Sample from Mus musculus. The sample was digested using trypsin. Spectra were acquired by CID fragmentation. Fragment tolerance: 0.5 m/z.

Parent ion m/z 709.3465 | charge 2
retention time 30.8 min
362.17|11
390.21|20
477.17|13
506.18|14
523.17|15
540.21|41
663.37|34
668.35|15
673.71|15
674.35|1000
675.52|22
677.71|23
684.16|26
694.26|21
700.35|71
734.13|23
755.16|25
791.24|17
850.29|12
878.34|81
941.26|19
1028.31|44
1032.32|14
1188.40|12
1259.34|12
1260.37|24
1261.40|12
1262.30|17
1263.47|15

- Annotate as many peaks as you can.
    540.21 y6
  684.16 y8 +GS
  755.16 y9 +A
  1028.31 y11 +SW
  390.21 b1 +[TMT6plex]-C[Carbamidomethyl]
  663.37 b3 +SW
  734.13 b4 +A
  878.34 b6 +GS
  1032.32 b8 +PG
  700.35 precursor-H2O 2+

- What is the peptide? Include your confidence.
  * [TMT6plex]-C[Carbamidomethyl]SWAGSPGPGGR [99%]